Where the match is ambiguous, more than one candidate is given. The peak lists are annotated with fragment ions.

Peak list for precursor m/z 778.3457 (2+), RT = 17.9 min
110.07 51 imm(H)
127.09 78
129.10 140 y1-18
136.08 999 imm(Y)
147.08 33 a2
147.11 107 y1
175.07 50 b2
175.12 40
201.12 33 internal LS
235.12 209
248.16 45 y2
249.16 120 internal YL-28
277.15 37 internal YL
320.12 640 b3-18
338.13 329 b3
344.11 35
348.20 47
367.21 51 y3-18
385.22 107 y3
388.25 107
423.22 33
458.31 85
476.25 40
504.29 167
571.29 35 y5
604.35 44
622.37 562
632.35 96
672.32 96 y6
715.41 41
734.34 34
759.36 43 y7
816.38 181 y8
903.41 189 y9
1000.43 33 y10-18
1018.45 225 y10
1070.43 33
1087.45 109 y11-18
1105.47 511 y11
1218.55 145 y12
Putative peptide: SSYLSDSGSTGEHTK (very high)
Monoisotopic mass: 1554.6798 Da
Mass error: -1.9 ppm
Intensity explained: 72%
Neutral mass: 1554.677 Da

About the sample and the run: Sample species: Homo sapiens. Sample details: run type: fraction series; strain: HCCLM3; material: cells; health: hepatocellular carcinoma; method: Q Exactive, data-dependent LC-MS/MS. Fragment ions were generated by HCD.